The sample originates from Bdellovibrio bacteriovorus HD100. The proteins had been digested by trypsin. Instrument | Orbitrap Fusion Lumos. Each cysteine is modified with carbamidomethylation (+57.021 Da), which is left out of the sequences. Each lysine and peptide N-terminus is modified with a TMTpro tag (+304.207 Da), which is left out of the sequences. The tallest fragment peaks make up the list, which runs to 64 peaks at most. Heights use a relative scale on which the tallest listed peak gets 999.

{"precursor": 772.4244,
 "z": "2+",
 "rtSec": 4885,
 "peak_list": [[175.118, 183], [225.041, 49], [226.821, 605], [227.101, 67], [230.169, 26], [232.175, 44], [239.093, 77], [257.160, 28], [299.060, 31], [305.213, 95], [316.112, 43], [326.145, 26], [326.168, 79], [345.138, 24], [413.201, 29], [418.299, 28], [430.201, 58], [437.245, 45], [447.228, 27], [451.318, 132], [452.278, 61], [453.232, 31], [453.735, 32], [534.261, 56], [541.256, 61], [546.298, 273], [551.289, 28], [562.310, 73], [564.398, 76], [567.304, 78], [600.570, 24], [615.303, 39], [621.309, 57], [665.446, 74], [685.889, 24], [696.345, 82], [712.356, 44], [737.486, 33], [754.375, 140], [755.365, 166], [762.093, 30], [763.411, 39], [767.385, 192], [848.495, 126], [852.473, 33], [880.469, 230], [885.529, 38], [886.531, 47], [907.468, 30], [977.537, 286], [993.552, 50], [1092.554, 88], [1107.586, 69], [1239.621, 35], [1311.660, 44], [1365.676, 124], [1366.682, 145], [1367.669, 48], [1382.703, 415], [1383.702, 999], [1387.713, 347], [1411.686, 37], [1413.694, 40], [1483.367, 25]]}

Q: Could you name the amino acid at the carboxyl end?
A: The residue is arginine (R).

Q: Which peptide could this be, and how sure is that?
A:
* FDEAIINYVR, 0.99

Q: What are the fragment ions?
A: 977.54 = y8; 880.47 = b5; 767.39 = b4; 175.12 = y1; 848.50 = y7; 305.21 = whole tag; 1092.55 = y9; 696.35 = b3; 567.30 = b2; 1107.59 = b7; 452.28 = b1; 534.26 = y4-NH3; 993.55 = b6; 437.25 = y3; 316.11 = int(DEA); 763.41 = parent-H2O^2; 852.47 = a5; 551.29 = y4; 257.16 = y2-NH3

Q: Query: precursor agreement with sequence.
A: The calculated m/z is 772.4256, so the error is -1.6 ppm.

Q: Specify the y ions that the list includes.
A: y1, y3, y4, y7, y8 and y9.